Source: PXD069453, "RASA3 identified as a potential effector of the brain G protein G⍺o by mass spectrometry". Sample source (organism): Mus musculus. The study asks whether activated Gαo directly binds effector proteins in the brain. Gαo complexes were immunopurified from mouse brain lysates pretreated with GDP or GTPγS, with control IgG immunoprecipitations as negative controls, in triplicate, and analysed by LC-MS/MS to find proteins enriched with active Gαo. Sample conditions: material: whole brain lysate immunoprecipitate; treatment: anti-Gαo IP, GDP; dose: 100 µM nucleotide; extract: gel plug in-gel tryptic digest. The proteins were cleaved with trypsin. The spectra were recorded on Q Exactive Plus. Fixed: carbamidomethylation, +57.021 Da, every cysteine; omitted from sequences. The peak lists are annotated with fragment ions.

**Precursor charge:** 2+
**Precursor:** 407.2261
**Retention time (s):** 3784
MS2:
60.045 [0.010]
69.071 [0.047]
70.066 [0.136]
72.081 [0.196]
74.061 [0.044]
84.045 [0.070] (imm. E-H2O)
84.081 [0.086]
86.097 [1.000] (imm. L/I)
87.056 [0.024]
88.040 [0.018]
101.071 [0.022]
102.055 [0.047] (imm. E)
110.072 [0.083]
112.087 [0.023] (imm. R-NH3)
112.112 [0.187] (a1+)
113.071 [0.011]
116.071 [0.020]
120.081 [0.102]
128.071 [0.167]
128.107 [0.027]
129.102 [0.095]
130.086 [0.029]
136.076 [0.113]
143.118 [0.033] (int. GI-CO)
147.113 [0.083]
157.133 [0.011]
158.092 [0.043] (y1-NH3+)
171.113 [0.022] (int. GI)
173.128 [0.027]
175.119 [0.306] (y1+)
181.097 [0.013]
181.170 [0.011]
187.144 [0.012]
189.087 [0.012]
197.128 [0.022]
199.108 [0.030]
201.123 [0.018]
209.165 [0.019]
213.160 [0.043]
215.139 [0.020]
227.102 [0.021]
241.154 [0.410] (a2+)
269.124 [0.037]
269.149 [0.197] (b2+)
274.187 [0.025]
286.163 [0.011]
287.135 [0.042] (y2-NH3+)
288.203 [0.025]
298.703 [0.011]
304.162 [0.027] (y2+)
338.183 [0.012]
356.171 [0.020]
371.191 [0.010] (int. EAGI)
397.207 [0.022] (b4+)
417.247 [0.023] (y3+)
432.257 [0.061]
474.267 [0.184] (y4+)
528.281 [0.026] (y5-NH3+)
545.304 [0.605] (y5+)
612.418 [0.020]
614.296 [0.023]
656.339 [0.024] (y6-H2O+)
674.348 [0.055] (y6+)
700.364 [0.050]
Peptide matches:
1. [Delta:H(2)C(2)]-IEAGIER, probability 85%
Modified residues: an acetaldehyde adduct on the N-terminus
Monoisotopic mass: 812.4392 Da
Precursor mass error: -1.9 ppm
Intensity explained: 64%
Bond coverage: 6 of 6
Protein match: Guanine nucleotide-binding protein G(I)/G(S)/G(O) subunit gamma-7 (Gng7, Q61016)
Protein positions: 19-25
Taxon: Mus musculus